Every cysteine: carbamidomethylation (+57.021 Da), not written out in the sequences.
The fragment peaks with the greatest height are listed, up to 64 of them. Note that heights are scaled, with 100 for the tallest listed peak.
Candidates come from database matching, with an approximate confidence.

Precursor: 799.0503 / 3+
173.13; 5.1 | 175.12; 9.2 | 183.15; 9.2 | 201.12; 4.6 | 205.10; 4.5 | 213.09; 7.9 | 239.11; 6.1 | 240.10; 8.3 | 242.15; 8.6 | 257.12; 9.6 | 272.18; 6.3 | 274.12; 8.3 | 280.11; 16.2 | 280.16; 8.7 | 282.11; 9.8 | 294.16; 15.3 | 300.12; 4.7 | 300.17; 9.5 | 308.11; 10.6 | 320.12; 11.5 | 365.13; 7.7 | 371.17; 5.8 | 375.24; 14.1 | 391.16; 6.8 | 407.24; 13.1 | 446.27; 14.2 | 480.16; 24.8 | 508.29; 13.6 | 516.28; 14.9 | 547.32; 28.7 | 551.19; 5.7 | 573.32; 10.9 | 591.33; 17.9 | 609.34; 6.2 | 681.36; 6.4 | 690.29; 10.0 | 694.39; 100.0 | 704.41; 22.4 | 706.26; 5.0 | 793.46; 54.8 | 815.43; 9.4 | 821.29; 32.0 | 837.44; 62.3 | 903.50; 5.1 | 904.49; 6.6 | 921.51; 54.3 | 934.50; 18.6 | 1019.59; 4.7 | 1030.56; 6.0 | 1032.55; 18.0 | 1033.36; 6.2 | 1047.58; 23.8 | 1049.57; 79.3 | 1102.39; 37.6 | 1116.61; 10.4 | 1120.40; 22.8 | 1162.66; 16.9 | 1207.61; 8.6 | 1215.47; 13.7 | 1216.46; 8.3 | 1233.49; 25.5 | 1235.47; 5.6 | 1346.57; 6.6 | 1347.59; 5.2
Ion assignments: 694.39 [y(6)], 1049.57 [y(9)], 793.46 [y(7)], 921.51 [y(8)], 1102.39 [b(11)-18], 821.29 [b(8)], 547.32 [y(5)], 1233.49 [b(12)], 1120.40 [b(11)], 1032.55 [y(9)-17], 1162.66 [y(10)], 516.28 [y(9)-18^2+], 446.27 [y(4)], 375.24 [y(3)], 1215.47 [b(12)-18], 573.32 [y(10)-17^2+], 282.11 [internal-PDS-18], 257.12 [internal-QQ], 175.12 [y(1)], 242.15 [internal-IQ], 274.12 [b(2)], 213.09 [internal-DP], 1346.57 [b(13)], 904.49 [y(8)-17], 1033.36 [b(10)], 173.13 [internal-SL-28], 903.50 [y(8)-18], 706.26 [b(7)], 300.12 [internal-PDS], 201.12 [internal-SL]
Call: ICGSAGCDPDSLIQQVFTASLR
Conf.: 99%
Other candidates: n/a
Bonds covered: 14 of 21
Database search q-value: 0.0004
Taxon: Nematostella vectensis

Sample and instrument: Sample origin: Nematostella vectensis. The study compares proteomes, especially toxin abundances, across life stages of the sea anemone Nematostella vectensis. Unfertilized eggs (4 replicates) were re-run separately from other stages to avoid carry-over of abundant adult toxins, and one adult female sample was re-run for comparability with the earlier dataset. Protein cleavage by trypsin. Spectra were acquired on Q Exactive. Fragments with a clear isotope pattern were recalculated as singly charged ions.